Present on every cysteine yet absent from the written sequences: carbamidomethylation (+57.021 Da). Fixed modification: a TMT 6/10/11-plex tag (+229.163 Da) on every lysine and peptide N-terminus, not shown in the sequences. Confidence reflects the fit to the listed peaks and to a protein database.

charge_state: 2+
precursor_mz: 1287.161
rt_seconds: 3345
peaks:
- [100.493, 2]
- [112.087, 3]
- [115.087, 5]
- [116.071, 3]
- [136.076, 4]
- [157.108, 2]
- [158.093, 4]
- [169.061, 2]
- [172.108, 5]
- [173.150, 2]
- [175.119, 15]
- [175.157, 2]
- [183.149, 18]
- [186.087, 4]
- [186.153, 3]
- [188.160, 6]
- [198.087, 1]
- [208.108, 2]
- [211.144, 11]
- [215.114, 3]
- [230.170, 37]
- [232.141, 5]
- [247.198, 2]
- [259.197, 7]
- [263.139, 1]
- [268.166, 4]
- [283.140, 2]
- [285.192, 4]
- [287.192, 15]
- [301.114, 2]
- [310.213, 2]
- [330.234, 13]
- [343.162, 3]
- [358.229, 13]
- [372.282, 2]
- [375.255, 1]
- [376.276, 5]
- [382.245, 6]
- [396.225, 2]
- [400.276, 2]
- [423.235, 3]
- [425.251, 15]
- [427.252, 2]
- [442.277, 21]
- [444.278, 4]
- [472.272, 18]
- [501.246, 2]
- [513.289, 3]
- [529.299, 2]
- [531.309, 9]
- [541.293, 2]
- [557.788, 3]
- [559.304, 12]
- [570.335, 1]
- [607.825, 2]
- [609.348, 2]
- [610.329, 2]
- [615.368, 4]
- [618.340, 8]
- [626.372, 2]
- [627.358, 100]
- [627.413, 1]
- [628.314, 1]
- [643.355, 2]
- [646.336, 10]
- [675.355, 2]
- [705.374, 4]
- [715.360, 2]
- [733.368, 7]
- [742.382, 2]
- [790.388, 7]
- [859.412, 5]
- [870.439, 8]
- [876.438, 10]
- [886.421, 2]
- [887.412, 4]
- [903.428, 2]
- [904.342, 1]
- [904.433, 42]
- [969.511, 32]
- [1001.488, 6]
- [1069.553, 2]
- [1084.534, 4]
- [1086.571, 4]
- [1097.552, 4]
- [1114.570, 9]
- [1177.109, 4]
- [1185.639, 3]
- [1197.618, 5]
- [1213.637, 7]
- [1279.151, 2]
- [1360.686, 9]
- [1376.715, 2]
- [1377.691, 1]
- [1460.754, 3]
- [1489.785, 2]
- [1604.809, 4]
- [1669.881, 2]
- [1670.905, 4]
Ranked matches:
1. GANSSSGNPLVYLDVGADGQPLGR: 0.99
Molecular formula: C107[13C]4H178N31[15N]O38 | Calculated mass: 2572.3084 Da | Share of listed intensity explained: 83% | Stretches of unproven order: G16-A17, P21-L22
Labelled peaks:
- 175.119: y1
- 232.141: y2
- 442.277: y4
- 570.335: y5
- 627.358: y6
- 742.382: y7
- 870.439: y9
- 969.511: y10
- 1084.534: y11
- 1197.618: y12
- 1360.686: y13
- 1669.881: y16
- 287.192: b1
- 358.229: b2
- 472.272: b3
- 559.304: b4
- 646.336: b5
- 733.368: b6
- 790.388: b7
- 904.433: b8
- 1001.488: b9
- 1114.570: b10
- 1213.637: b11
- 1489.785: b13
- 1604.809: b14
- 157.108: y1-18
- 158.093: y1-17
- 215.114: y2-17
- 425.251: y4-17
- 610.329: y6-17
- 541.293: b4-18
- 715.360: b6-18
- 886.421: b8-18
- 887.412: b8-17
- 1097.552: b10-17
- 259.197: a1
- 330.234: a2
- 444.278: a3
- 531.309: a4
- 618.340: a5
- 705.374: a6
- 876.438: a8
- 1086.571: a10
- 1185.639: a11
- 183.149: internal-PL-28
- 186.087: internal-AN
- 211.144: internal-PL
- 263.139: internal-VY
- 268.166: internal-PLG
- 283.140: internal-GQP
- 301.114: internal-DGQ
- 310.213: internal-PLV
- 343.162: internal-DVGA
- 396.225: internal-GQPL
- 112.087: imm. R-17
- 136.076: imm. Y
- 230.170: tag ion

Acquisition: In terms of species, the sample is from Mus musculus. The sample: strain: C57BL/6 background; material: tibialis anterior muscle; health: mixed: healthy and Duchenne muscular dystrophy models; time: 16 weeks of age; multiplexed genotypes: wild type, mdx, mdx52 (3 mice each); fraction: IEF fraction 25. Digestion was done with trypsin. Measured on Q Exactive (HCD).